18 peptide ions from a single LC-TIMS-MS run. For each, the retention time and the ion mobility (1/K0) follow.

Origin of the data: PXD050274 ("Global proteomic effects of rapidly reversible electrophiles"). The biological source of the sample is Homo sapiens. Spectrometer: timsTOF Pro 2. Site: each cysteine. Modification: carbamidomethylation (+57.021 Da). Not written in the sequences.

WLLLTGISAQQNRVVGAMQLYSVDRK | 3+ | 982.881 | 42.8 min | 1.201
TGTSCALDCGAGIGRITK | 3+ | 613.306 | 25.8 min | 0.890
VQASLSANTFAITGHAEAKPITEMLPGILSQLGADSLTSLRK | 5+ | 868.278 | 49.5 min | 1.131
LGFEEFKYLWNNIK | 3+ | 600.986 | 45.9 min | 0.859
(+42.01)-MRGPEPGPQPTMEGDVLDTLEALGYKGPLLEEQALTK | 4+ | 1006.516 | 53.5 min | 1.112
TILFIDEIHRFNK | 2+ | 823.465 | 36.0 min | 1.087
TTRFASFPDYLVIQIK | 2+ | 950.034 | 42.1 min | 1.162
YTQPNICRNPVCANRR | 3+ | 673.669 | 20.3 min | 0.903
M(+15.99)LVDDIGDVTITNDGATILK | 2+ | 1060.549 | 40.5 min | 1.242
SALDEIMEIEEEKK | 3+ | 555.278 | 37.4 min | 0.811
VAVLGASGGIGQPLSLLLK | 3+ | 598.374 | 48.2 min | 0.908
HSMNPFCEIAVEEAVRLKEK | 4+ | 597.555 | 35.6 min | 0.860
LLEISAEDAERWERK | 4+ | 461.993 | 30.5 min | 0.754
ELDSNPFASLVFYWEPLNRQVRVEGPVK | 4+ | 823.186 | 49.6 min | 1.012
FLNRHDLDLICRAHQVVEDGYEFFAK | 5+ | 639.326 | 44.3 min | 0.918
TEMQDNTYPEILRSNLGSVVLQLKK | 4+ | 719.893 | 41.5 min | 0.963
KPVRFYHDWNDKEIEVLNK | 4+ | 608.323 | 27.6 min | 0.886
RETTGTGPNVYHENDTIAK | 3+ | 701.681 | 18.8 min | 0.912